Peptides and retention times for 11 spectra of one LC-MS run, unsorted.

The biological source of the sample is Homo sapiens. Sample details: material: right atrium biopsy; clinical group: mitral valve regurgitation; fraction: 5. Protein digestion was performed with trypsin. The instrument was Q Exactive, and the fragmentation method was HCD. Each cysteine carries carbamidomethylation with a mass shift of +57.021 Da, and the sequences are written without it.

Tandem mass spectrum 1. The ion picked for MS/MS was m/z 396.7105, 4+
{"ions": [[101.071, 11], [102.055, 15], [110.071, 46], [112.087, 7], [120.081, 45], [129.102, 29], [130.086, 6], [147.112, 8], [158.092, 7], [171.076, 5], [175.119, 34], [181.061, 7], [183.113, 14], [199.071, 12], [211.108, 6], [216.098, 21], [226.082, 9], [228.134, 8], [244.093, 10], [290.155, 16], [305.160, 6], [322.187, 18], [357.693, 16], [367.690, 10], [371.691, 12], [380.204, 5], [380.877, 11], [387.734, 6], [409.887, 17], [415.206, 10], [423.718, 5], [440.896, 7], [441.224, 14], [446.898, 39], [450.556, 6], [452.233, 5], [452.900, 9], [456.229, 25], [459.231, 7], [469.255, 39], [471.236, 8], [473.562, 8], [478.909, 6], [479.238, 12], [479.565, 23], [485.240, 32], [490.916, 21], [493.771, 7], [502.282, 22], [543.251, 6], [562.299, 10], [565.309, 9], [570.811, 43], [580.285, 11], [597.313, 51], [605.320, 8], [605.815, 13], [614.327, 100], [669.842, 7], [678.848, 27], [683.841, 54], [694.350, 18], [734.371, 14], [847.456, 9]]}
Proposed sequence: LNESHRLHQFFR, very strong, 99%
Matched peaks:
m/z 175.119: y1 +R
m/z 322.187: y2 +F
m/z 469.255: y3 +F
m/z 597.313: y4 +Q
m/z 734.371: y5 +H
m/z 367.690: y5++
m/z 847.456: y6 +L
m/z 502.282: y7++ +R
m/z 570.811: y8++ +H
m/z 380.877: y8+++
m/z 614.327: y9++ +S
m/z 409.887: y9+++
m/z 678.848: y10++ +E
m/z 452.900: y10+++
m/z 490.916: y11+++ +N
m/z 228.134: b2 +LN
m/z 158.092: y1-NH3
m/z 305.160: y2-NH3
m/z 452.233: y3-NH3
m/z 580.285: y4-NH3
m/z 493.771: y7-NH3++
m/z 562.299: y8-NH3++
m/z 605.320: y9-H2O++
m/z 605.815: y9-NH3++
m/z 669.842: y10-H2O++
m/z 211.108: b2-NH3
m/z 216.098: NE-CO internal
m/z 226.082: NE-H2O internal
m/z 244.093: NE internal
m/z 101.071: imm Q
m/z 102.055: imm E
m/z 110.071: imm H
m/z 112.087: imm R-NH3
m/z 120.081: imm F
Retention time: 21.6 min

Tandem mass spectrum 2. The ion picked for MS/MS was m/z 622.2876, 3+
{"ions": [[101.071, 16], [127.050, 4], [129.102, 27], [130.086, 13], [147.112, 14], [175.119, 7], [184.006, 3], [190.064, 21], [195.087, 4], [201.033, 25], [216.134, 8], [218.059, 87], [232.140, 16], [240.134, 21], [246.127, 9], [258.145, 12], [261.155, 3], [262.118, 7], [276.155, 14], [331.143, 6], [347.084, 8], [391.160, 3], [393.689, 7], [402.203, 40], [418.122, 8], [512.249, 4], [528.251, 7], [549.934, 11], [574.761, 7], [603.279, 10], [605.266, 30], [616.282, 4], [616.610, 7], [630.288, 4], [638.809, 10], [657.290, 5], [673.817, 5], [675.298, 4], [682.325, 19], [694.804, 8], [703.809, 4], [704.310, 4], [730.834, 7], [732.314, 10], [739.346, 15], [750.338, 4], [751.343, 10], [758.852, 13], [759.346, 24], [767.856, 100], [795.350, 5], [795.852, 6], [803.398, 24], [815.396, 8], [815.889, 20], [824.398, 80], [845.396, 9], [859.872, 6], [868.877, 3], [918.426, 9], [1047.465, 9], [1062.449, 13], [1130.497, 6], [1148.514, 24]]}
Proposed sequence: GCLGNSKTEDQRNEEK, very strong, 99%
Matched peaks:
m/z 147.112: y1 +K
m/z 276.155: y2 +E
m/z 803.398: y6
m/z 402.203: y6++
m/z 918.426: y7 +D
m/z 1047.465: y8 +E
m/z 1148.514: y9 +T
m/z 574.761: y9++
m/z 638.809: y10++ +K
m/z 682.325: y11++ +S
m/z 739.346: y12++ +N
m/z 767.856: y13++ +G
m/z 824.398: y14++ +L
m/z 549.934: y14+++
m/z 603.279: y15+++ +C
m/z 218.059: b2 +GC
m/z 331.143: b3 +L
m/z 1062.449: b10
m/z 730.834: b13++ +QRN
m/z 795.350: b14++ +E
m/z 859.872: b15++ +E
m/z 129.102: y1-H2O
m/z 130.086: y1-NH3
m/z 258.145: y2-H2O
m/z 393.689: y6-NH3++
m/z 1130.497: y9-H2O
m/z 758.852: y13-H2O++
m/z 759.346: y13-NH3++
m/z 815.396: y14-H2O++
m/z 815.889: y14-NH3++
m/z 190.064: a2
m/z 616.282: precursor-H2O+++
m/z 616.610: precursor-NH3+++
m/z 216.134: SK internal
m/z 528.251: QRNE internal
m/z 101.071: imm Q
m/z 795.852: b14++ 13C
Retention time: 6.5 min

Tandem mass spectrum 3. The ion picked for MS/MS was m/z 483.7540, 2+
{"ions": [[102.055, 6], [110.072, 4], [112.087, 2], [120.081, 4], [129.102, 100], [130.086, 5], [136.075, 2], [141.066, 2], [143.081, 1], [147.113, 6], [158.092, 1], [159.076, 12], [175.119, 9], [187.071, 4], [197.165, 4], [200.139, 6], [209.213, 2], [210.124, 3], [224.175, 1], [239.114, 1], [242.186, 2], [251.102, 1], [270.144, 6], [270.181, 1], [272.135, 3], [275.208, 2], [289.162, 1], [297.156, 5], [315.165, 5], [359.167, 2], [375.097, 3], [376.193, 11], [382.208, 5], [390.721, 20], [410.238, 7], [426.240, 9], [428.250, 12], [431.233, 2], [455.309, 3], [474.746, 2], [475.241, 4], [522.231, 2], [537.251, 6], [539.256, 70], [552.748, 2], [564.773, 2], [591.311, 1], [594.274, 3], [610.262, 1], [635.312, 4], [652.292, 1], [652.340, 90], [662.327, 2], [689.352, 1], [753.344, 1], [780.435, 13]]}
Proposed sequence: DAKLYSNR, very strong, 99%
Matched peaks:
m/z 175.119: y1 +R
m/z 289.162: y2 +N
m/z 376.193: y3 +S
m/z 539.256: y4 +Y
m/z 652.340: y5 +L
m/z 780.435: y6 +K
m/z 390.721: y6++
m/z 426.240: y7++ +A
m/z 187.071: b2 +DA
m/z 315.165: b3 +K
m/z 428.250: b4 +L
m/z 591.311: b5 +Y
m/z 158.092: y1-NH3
m/z 272.135: y2-NH3
m/z 359.167: y3-NH3
m/z 522.231: y4-NH3
m/z 635.312: y5-NH3
m/z 382.208: y6-NH3++
m/z 297.156: b3-H2O
m/z 410.238: b4-H2O
m/z 159.076: a2
m/z 474.746: precursor-H2O++
m/z 475.241: precursor-NH3++
m/z 200.139: AK internal
m/z 242.186: KL internal
m/z 251.102: YS internal
m/z 112.087: imm R-NH3
m/z 136.075: imm Y
Retention time: 9.3 min

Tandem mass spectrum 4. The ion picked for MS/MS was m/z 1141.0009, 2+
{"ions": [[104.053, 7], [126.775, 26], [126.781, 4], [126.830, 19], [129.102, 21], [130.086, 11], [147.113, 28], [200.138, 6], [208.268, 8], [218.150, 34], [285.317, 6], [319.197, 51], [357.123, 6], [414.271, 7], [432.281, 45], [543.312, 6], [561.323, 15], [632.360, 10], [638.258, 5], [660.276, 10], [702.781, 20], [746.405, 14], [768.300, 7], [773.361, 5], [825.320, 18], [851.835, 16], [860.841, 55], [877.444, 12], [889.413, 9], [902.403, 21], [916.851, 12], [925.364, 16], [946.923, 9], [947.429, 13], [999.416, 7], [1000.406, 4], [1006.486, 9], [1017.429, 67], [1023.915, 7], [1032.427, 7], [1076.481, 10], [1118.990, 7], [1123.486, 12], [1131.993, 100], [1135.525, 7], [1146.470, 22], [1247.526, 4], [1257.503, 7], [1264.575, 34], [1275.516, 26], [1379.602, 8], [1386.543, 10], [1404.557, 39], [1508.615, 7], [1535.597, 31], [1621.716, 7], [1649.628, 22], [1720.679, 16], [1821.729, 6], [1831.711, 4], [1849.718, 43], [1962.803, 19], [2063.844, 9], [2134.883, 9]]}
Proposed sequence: EMNERLEDEEEMNAELTAK, very strong, 99%
Matched peaks:
m/z 147.113: y1 +K
m/z 218.150: y2 +A
m/z 319.197: y3 +T
m/z 432.281: y4 +L
m/z 561.323: y5 +E
m/z 632.360: y6 +A
m/z 746.405: y7 +N
m/z 877.444: y8 +M
m/z 1006.486: y9 +E
m/z 1135.525: y10 +E
m/z 1264.575: y11 +E
m/z 1379.602: y12 +D
m/z 1621.716: y14 +LE
m/z 889.413: y15++ +R
m/z 1076.481: y18++ +MNE
m/z 660.276: b5
m/z 773.361: b6 +L
m/z 902.403: b7 +E
m/z 1017.429: b8 +D
m/z 1146.470: b9 +E
m/z 1275.516: b10 +E
m/z 638.258: b10++
m/z 1404.557: b11 +E
m/z 702.781: b11++
m/z 1535.597: b12 +M
m/z 768.300: b12++
m/z 1649.628: b13 +N
m/z 825.320: b13++
m/z 1720.679: b14 +A
m/z 860.841: b14++
m/z 1849.718: b15 +E
m/z 925.364: b15++
m/z 1962.803: b16 +L
m/z 2063.844: b17 +T
m/z 1032.427: b17++
m/z 2134.883: b18 +A
m/z 129.102: y1-H2O
m/z 130.086: y1-NH3
m/z 200.138: y2-H2O
m/z 414.271: y4-H2O
m/z 543.312: y5-H2O
m/z 357.123: b3-H2O
m/z 999.416: b8-H2O
m/z 1000.406: b8-NH3
m/z 1257.503: b10-H2O
m/z 1386.543: b11-H2O
m/z 851.835: b14-H2O++
m/z 1831.711: b15-H2O
m/z 916.851: b15-NH3++
m/z 1023.915: b17-NH3++
m/z 1247.526: a10
m/z 1821.729: a15
m/z 1131.993: precursor-H2O++
m/z 104.053: imm M
Retention time: 34.6 min

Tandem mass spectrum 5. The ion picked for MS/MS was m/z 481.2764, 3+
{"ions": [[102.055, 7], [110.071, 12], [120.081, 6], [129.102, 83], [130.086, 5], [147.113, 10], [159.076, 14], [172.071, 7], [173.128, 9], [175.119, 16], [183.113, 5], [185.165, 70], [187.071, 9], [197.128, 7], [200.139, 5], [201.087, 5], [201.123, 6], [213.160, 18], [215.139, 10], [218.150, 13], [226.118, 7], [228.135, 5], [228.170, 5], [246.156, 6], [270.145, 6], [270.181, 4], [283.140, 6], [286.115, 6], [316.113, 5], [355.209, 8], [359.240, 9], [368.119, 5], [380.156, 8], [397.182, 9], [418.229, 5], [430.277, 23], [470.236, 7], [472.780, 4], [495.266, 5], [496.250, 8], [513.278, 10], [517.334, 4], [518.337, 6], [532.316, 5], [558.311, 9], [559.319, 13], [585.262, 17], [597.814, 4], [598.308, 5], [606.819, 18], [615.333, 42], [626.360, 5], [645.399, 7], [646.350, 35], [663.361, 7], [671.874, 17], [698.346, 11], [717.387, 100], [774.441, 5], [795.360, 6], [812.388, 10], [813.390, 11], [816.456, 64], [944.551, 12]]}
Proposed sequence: VLNGNKVASEALAR, very strong, 99%
Matched peaks:
m/z 175.119: y1 +R
m/z 246.156: y2 +A
m/z 359.240: y3 +L
m/z 430.277: y4 +A
m/z 559.319: y5 +E
m/z 646.350: y6 +S
m/z 717.387: y7 +A
m/z 816.456: y8 +V
m/z 944.551: y9 +K
m/z 472.780: y9++
m/z 558.311: y11++ +GN
m/z 615.333: y12++ +N
m/z 671.874: y13++ +L
m/z 213.160: b2 +VL
m/z 626.360: b6
m/z 606.819: y12-NH3++
m/z 663.361: y13-NH3++
m/z 185.165: a2
m/z 159.076: AS internal
m/z 172.071: NG internal
m/z 200.139: LN-CO internal
m/z 201.087: EA internal
m/z 228.135: LN internal
m/z 228.170: KV internal
m/z 286.115: NGN internal
m/z 102.055: imm E
Retention time: 24.8 min

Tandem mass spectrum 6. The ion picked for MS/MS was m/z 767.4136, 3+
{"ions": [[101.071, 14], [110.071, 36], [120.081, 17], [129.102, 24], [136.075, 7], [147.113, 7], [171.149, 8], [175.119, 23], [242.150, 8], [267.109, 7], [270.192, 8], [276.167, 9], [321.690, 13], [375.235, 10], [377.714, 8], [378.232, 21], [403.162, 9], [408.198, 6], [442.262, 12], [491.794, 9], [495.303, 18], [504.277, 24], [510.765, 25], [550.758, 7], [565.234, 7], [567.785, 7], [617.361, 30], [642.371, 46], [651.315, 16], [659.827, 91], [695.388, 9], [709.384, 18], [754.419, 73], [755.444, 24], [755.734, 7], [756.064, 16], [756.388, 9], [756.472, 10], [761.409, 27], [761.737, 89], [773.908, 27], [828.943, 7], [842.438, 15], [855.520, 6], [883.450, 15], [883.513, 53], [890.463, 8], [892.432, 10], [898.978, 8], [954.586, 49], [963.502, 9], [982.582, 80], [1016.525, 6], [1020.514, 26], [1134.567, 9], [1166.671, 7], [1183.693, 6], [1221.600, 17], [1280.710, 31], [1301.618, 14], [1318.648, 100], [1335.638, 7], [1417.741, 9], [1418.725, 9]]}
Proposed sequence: RLPQFLQVPSNHEHIEVTR, very strong, 99%
Matched peaks:
m/z 175.119: y1 +R
m/z 276.167: y2 +T
m/z 375.235: y3 +V
m/z 504.277: y4 +E
m/z 617.361: y5 +I
m/z 754.419: y6 +H
m/z 377.714: y6++
m/z 1020.514: y8 +HE
m/z 510.765: y8++
m/z 1134.567: y9 +N
m/z 567.785: y9++
m/z 1221.600: y10 +S
m/z 1318.648: y11 +P
m/z 659.827: y11++
m/z 270.192: b2 +RL
m/z 495.303: b4 +PQ
m/z 642.371: b5 +F
m/z 321.690: b5++
m/z 378.232: b6++ +L
m/z 883.513: b7 +Q
m/z 442.262: b7++
m/z 982.582: b8 +V
m/z 491.794: b8++
m/z 1166.671: b10 +PS
m/z 1280.710: b11 +N
m/z 709.384: b12++ +H
m/z 773.908: b13++ +E
m/z 842.438: b14++ +H
m/z 898.978: b15++ +I
m/z 963.502: b16++ +E
m/z 1301.618: y11-NH3
m/z 651.315: y11-NH3++
m/z 890.463: b15-NH3++
m/z 855.520: a7
m/z 954.586: a8
m/z 761.409: precursor-H2O+++
m/z 761.737: precursor-NH3+++
m/z 242.150: LQ internal
m/z 267.109: HE internal
m/z 565.234: PSNHE internal
m/z 101.071: imm Q
m/z 110.071: imm H
m/z 120.081: imm F
Retention time: 36.7 min

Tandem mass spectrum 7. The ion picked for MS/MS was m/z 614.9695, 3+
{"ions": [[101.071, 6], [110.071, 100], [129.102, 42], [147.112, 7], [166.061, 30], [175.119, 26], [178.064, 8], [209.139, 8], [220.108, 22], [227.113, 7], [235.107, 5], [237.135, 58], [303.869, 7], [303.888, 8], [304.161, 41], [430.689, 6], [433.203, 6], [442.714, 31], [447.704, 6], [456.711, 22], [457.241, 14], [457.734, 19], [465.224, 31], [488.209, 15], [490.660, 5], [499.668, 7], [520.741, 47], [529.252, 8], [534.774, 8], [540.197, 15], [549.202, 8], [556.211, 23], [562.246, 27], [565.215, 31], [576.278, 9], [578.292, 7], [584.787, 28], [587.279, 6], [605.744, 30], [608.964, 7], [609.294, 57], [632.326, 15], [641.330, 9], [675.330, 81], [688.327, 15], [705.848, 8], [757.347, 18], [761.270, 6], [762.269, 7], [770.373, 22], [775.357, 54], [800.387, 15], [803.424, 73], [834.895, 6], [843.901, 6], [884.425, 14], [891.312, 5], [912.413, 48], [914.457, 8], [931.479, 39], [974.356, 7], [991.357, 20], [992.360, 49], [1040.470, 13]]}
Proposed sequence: SRDEVTSHQKLEEER, very strong, 99%
Matched peaks:
m/z 175.119: y1 +R
m/z 304.161: y2 +E
m/z 433.203: y3 +E
m/z 562.246: y4 +E
m/z 675.330: y5 +L
m/z 803.424: y6 +K
m/z 931.479: y7 +Q
m/z 534.774: y8++ +H
m/z 578.292: y9++ +S
m/z 800.387: y13++
m/z 488.209: b4
m/z 587.279: b5 +V
m/z 688.327: b6 +T
m/z 775.357: b7 +S
m/z 912.413: b8 +H
m/z 456.711: b8++
m/z 1040.470: b9 +Q
m/z 520.741: b9++
m/z 584.787: b10++ +K
m/z 641.330: b11++ +L
m/z 705.848: b12++ +E
m/z 770.373: b13++ +E
m/z 834.895: b14++ +E
m/z 914.457: y7-NH3
m/z 457.241: y7-H2O++
m/z 457.734: y7-NH3++
m/z 227.113: b2-NH3
m/z 757.347: b7-H2O
m/z 447.704: b8-H2O++
m/z 576.278: b10-NH3++
m/z 632.326: b11-H2O++
m/z 884.425: a8
m/z 608.964: precursor-H2O+++
m/z 609.294: precursor-NH3+++
m/z 101.071: imm Q
m/z 110.071: imm H
Retention time: 10.1 min

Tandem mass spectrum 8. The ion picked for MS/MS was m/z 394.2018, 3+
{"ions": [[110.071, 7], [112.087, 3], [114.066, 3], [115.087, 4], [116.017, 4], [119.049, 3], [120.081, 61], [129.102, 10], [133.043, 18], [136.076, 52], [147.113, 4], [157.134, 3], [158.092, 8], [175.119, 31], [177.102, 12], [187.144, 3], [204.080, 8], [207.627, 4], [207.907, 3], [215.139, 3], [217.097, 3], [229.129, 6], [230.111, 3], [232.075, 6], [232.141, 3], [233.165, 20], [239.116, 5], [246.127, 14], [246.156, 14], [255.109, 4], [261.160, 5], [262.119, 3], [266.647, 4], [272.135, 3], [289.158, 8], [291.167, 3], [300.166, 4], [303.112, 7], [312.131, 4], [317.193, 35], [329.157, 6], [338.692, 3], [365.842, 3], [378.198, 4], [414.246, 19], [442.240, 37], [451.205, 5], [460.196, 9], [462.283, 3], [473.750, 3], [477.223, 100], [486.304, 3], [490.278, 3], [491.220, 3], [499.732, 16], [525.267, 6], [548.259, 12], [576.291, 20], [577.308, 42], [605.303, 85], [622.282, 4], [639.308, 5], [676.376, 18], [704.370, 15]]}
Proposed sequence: DRGLYVCAAR, very strong, 99%
Matched peaks:
m/z 175.119: y1 +R
m/z 246.156: y2 +A
m/z 317.193: y3 +A
m/z 477.223: y4 +C
m/z 239.116: y4++
m/z 576.291: y5 +V
m/z 272.135: b2 +DR
m/z 329.157: b3 +G
m/z 442.240: b4 +L
m/z 605.303: b5 +Y
m/z 704.370: b6 +V
m/z 158.092: y1-NH3
m/z 229.129: y2-NH3
m/z 300.166: y3-NH3
m/z 460.196: y4-NH3
m/z 255.109: b2-NH3
m/z 312.131: b3-NH3
m/z 414.246: a4
m/z 577.308: a5
m/z 676.376: a6
m/z 204.080: CA-CO internal
m/z 232.075: CA internal
m/z 303.112: CAA internal
m/z 490.278: RGLY internal
m/z 112.087: imm R-NH3
m/z 133.043: imm C(cam)
m/z 136.076: imm Y
Retention time: 19.5 min

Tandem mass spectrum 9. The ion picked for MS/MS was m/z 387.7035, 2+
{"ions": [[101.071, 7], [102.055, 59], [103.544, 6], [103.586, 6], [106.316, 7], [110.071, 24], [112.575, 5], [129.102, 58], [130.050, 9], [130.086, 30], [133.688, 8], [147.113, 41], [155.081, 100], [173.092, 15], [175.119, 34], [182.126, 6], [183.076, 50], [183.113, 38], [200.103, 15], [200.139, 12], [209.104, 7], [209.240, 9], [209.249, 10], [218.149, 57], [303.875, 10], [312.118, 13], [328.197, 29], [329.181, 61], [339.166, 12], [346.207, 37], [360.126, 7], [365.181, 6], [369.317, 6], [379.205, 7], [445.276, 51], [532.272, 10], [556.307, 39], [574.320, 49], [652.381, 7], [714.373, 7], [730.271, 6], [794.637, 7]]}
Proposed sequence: EAEVQAK, very strong, 98%
Matched peaks:
m/z 147.113: y1 +K
m/z 218.149: y2 +A
m/z 346.207: y3 +Q
m/z 445.276: y4 +V
m/z 574.320: y5 +E
m/z 129.102: y1-H2O
m/z 130.086: y1-NH3
m/z 200.139: y2-H2O
m/z 328.197: y3-H2O
m/z 329.181: y3-NH3
m/z 556.307: y5-H2O
m/z 183.076: b2-H2O
m/z 312.118: b3-H2O
m/z 102.055: a1
m/z 173.092: a2
m/z 200.103: QA internal
m/z 101.071: imm Q
Retention time: 3.9 min

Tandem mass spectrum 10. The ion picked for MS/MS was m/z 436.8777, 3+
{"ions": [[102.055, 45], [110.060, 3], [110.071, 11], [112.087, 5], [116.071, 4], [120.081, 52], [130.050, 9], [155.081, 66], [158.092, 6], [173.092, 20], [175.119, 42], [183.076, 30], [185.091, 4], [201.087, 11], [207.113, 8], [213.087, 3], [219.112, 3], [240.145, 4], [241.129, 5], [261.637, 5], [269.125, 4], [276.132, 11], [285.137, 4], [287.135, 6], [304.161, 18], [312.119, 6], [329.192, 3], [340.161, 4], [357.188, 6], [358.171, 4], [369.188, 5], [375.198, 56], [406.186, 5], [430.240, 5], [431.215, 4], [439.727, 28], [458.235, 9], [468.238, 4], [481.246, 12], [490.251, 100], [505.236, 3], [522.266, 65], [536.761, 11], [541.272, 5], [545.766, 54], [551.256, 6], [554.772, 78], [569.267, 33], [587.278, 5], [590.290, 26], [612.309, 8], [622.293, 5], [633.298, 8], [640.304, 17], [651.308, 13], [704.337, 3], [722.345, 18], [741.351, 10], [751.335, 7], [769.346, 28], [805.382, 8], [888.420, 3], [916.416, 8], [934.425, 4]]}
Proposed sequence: EAETRAEFAER, very strong, 99%
Matched peaks:
m/z 175.119: y1 +R
m/z 304.161: y2 +E
m/z 375.198: y3 +A
m/z 522.266: y4 +F
m/z 261.637: y4++
m/z 651.308: y5 +E
m/z 722.345: y6 +A
m/z 439.727: y7++ +R
m/z 490.251: y8++ +T
m/z 554.772: y9++ +E
m/z 590.290: y10++ +A
m/z 201.087: b2 +EA
m/z 587.278: b5 +ETR
m/z 934.425: b8 +AEF
m/z 158.092: y1-NH3
m/z 287.135: y2-NH3
m/z 357.188: y3-H2O
m/z 358.171: y3-NH3
m/z 505.236: y4-NH3
m/z 633.298: y5-H2O
m/z 704.337: y6-H2O
m/z 431.215: y7-NH3++
m/z 481.246: y8-H2O++
m/z 545.766: y9-H2O++
m/z 183.076: b2-H2O
m/z 312.119: b3-H2O
m/z 569.267: b5-H2O
m/z 285.137: b5-H2O++
m/z 640.304: b6-H2O
m/z 769.346: b7-H2O
m/z 916.416: b8-H2O
m/z 102.055: a1
m/z 173.092: a2
m/z 219.112: FA internal
m/z 329.192: TRA internal
m/z 458.235: AETR internal
m/z 112.087: imm R-NH3
m/z 120.081: imm F
Retention time: 13.6 min

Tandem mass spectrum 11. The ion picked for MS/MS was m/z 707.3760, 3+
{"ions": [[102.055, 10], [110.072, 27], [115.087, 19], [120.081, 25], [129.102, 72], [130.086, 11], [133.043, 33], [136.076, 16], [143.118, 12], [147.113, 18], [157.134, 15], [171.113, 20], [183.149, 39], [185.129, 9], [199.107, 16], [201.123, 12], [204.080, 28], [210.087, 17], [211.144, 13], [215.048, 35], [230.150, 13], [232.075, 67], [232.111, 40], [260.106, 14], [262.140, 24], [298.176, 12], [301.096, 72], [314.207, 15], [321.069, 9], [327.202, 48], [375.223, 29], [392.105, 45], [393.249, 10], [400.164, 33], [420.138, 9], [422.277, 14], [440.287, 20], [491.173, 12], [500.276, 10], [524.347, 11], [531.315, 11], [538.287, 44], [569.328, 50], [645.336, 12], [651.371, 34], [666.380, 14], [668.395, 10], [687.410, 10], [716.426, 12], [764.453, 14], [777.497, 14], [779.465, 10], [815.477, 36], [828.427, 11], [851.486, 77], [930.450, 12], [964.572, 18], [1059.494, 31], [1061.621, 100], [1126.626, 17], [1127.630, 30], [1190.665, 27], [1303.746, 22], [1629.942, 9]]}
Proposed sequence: ACCVPTKLEPISILYLDK, very strong, 99%
Matched peaks:
m/z 147.113: y1 +K
m/z 262.140: y2 +D
m/z 375.223: y3 +L
m/z 538.287: y4 +Y
m/z 651.371: y5 +L
m/z 764.453: y6 +I
m/z 851.486: y7 +S
m/z 964.572: y8 +I
m/z 1061.621: y9 +P
m/z 531.315: y9++
m/z 1190.665: y10 +E
m/z 1303.746: y11 +L
m/z 716.426: y12++ +K
m/z 1629.942: y14 +PT
m/z 815.477: y14++
m/z 232.075: b2 +AC
m/z 392.105: b3 +C
m/z 491.173: b4 +V
m/z 930.450: b8
m/z 1059.494: b9 +E
m/z 129.102: y1-H2O
m/z 130.086: y1-NH3
m/z 204.080: a2
m/z 171.113: PT-CO internal
m/z 183.149: PI-CO internal
m/z 199.107: PT internal
m/z 201.123: IS internal
m/z 211.144: PI internal
m/z 230.150: TK internal
m/z 232.111: CV-CO internal
m/z 260.106: CV internal
m/z 298.176: VPT internal
m/z 314.207: ISI internal
m/z 321.069: CC internal
m/z 327.202: PTK internal
m/z 420.138: CCV internal
m/z 440.287: PTKL internal
m/z 524.347: PISIL internal
m/z 569.328: PTKLE internal
m/z 666.380: PTKLEP internal
m/z 687.410: PISILY internal
m/z 102.055: imm E
m/z 133.043: imm C(cam)
m/z 136.076: imm Y
Retention time: 52.8 min